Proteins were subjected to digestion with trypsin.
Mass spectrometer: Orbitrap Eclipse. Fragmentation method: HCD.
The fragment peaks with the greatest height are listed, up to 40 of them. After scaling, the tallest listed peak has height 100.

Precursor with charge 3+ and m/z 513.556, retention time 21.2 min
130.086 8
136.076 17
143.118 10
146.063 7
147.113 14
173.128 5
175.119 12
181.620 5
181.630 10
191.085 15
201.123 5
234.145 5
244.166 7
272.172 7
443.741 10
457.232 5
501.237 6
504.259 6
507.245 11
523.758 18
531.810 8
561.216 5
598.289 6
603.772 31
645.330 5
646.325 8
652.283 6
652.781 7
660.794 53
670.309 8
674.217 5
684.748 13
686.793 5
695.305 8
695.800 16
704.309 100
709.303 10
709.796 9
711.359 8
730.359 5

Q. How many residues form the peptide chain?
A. A total of 12 residues.

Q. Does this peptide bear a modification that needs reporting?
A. Yes, record carbamidomethylation on C4 and carbamidomethylation on C5.

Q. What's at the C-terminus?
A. Arginine [R].

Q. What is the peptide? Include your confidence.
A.
  MSNC[Carbamidomethyl]C[Carbamidomethyl]EEISRPR	secure

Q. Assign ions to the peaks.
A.
mz,ion
173.128,IS-CO internal
175.119,y1
191.085,a2
201.123,IS internal
272.172,y2
443.741,y7++
523.758,y8++
603.772,y9++
652.283,y10-NH3++
652.781,y10-NH3++ isotope
660.794,y10++
695.305,y11-H2O++
695.800,y11-NH3++
704.309,y11++

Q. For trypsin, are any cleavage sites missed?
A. None were missed.

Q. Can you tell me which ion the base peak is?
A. The peak at m/z 704.309 is the ion y11++, which here means the last 11 residues (SNCCEEISRPR), charge 2+.

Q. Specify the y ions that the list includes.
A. y1, y2, y7, y8, y9, y10 and y11.

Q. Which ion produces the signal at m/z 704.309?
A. For m/z 704.309, the assignment is y11++: the last 11 residues (SNCCEEISRPR), charge 2+.